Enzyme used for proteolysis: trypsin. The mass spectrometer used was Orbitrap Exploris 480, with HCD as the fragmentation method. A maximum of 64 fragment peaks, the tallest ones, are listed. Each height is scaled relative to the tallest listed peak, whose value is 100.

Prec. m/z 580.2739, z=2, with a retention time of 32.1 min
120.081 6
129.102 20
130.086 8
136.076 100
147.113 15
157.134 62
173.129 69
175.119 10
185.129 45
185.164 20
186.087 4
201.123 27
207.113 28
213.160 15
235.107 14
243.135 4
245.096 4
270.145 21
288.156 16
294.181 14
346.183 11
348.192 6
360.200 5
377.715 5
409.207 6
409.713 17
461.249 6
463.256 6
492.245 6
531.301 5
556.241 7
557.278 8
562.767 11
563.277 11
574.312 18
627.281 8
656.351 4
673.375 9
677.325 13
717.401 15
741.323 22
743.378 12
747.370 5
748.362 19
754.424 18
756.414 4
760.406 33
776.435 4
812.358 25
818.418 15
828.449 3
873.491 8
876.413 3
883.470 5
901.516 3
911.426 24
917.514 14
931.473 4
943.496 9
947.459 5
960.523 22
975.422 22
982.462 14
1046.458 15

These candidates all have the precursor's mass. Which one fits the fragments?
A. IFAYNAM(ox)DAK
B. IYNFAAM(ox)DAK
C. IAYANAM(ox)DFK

Answer: C (IAYANAM(ox)DFK).

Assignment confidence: secure, 99%
Assigned peaks: 120.08 is F immonium | 129.10 is y1-H2O+ | 130.09 is y1-NH3+ | 136.08 is Y immonium | 147.11 is y1+ | 157.13 is a2+ | 185.13 is b2+ | 294.18 is y2+ | 348.19 is b3+ | 409.21 is y3+ | 492.25 is y4-CH4SO+ | 556.24 is y4+ | 627.28 is y5+ | 677.33 is y6-CH4SO+ | 741.32 is y6+ | 748.36 is y7-CH4SO+ | 812.36 is y7+ | 911.43 is y8-CH4SO+ | 975.42 is y8+ | 982.46 is y9-CH4SO+ | 1046.46 is y9+